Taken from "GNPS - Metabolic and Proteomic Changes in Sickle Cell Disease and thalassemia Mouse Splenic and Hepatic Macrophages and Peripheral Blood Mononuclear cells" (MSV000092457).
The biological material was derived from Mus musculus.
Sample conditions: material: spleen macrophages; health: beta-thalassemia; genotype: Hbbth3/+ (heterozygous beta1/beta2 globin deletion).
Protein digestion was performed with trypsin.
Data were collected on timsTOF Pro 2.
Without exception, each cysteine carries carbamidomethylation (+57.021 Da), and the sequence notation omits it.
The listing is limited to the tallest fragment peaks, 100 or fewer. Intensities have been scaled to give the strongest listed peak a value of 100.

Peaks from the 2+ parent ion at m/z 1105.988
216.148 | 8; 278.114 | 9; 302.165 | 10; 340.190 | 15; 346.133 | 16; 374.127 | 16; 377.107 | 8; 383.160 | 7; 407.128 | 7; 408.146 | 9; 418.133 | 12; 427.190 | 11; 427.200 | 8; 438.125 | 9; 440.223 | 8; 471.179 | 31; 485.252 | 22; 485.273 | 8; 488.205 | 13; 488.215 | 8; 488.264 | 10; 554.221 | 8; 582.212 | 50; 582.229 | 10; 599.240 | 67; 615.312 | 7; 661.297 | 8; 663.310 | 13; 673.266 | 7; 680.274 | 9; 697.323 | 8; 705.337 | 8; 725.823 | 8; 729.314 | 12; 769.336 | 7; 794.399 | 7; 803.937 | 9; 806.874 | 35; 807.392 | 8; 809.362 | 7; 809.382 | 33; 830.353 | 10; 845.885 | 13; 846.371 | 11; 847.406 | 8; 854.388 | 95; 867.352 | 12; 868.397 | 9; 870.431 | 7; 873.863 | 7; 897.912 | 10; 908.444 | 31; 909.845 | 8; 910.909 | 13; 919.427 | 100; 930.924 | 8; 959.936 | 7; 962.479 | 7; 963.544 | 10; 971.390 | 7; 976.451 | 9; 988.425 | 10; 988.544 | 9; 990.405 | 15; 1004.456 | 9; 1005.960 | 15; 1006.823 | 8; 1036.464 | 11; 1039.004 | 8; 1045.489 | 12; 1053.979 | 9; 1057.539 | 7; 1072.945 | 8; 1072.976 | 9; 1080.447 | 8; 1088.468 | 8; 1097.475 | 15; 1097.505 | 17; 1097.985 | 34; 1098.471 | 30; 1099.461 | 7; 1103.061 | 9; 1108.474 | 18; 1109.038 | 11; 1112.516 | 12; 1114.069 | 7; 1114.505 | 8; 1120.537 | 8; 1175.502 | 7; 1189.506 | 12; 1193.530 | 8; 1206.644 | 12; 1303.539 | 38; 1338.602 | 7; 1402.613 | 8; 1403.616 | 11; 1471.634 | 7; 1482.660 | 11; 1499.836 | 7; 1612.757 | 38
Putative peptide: DSGNPQPLVNAQCTDEFYR
P(correct): 99%
Theoretical neutral mass: 2209.9698 Da; Explained intensity: 44%; Species: Mus musculus
Ion assignments: 346.13: a4, 374.13: b4, 471.18: b5, 485.25: y3, 582.21: b6-NH3, 599.24: b6, 729.31: y5, 806.87: y13^2+, 809.38: b8, 830.35: y6, 908.44: b9, 910.91: y15-NH3^2+, 919.43: y15^2+, 976.45: y16^2+, 990.41: y7, 1097.48: precursor-NH3^2+, 1097.99: precursor-NH3^2+ isotope, 1189.51: y9, 1303.54: y10, 1402.61: y11, 1403.62: y11 isotope, 1482.66: b14, 1612.76: y13